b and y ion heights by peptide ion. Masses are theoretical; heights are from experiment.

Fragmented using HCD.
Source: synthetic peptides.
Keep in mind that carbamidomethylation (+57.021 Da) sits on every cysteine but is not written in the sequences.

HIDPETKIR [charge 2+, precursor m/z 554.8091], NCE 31
175.119|120 y1
251.150|519 b2
288.203|15 y2
366.177|298 b3
372.224|65 y6++
429.738|18 y7++
517.346|49 y4
743.441|1000 y6
858.468|827 y7
971.552|221 y8

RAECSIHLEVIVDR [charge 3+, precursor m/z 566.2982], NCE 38
175.119|512 y1
228.146|12 b2
259.113|6 b4++
290.146|45 y2
302.629|12 b5++
357.188|61 b3
389.214|119 y3
427.701|589 b7++
484.243|119 b8++
490.780|98 y8++
502.298|245 y4
517.219|69 b4
548.764|332 b9++
598.298|103 b10++
601.367|398 y5
604.251|504 b5
717.335|1000 b6
730.409|765 y6
735.375|7 y12++
761.888|6 b13++
770.893|11 y13++
843.493|623 y7
854.394|133 b7
967.478|8 b8
980.552|130 y8
1096.520|10 b9
1180.668|6 y10

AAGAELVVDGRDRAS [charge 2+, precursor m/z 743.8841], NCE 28
143.081|25 b2
200.103|116 b3
271.140|96 b4
333.188|453 y3
388.686|27 y7++
400.183|171 b5
448.215|64 y4
487.754|48 y9++
513.267|278 b6
544.296|400 y10++
608.818|33 y11++
612.335|275 b7
655.844|400 b13++
661.338|1000 y6
672.847|193 y13++
691.363|204 b14++
708.365|58 y14++
711.404|106 b8
776.365|59 y7
826.430|281 b9
875.433|59 y8
974.501|50 y9
1039.553|34 b11
1154.580|258 b12

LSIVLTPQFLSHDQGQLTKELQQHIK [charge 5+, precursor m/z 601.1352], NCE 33
147.113|275 y1
201.123|758 b2
260.197|240 y2
314.207|497 b3
383.732|32 y6++
397.256|244 y3
413.276|570 b4
448.253|36 y7++
474.940|29 y12+++
512.301|119 y8++
525.314|80 y4
526.360|124 b5
562.825|117 y9++
601.655|213 y15+++
619.367|136 y10++
627.408|53 b6
630.666|298 y16+++
653.373|153 y5
668.360|332 y17+++
683.396|41 y11++
711.907|226 y12++
717.383|631 y18+++
760.069|138 y19+++
766.457|200 y6
775.936|149 y13++
792.420|1000 y20+++
826.103|231 y21+++
826.451|303 b22+++
833.450|237 y14++
863.798|48 y22+++
895.500|253 y7
901.979|187 y15++
945.495|329 y16++
1002.037|243 y17++
1023.595|112 y8
1075.571|240 y18++
1124.642|112 y9
1188.127|81 y20++
1237.726|35 y10

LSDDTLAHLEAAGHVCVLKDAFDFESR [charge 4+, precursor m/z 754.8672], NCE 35
175.119|594 y1
201.123|856 b2
262.151|776 y2
391.194|112 y3
532.225|222 b5
538.262|1000 y4
557.762|89 y9++
574.947|75 y14+++
614.304|118 y10++
653.289|434 y5
716.346|222 b7
716.347|222 b14++
743.853|251 y12++
767.708|212 y20+++
791.387|119 y21+++
793.388|242 y13++
800.357|369 y6
853.405|273 b8
871.394|587 y7
890.428|195 y15++
895.431|260 b17++
925.946|151 y16++
939.448|194 y25+++
961.465|281 y17++
966.489|131 b9
968.459|310 y26+++
986.421|728 y8
1025.986|224 y18++
1082.528|327 y19++
1114.516|421 y9
1151.058|259 y20++
1182.586|116 b22++
1186.576|192 y21++
1227.600|496 y10
1326.669|180 y11
1486.699|232 y12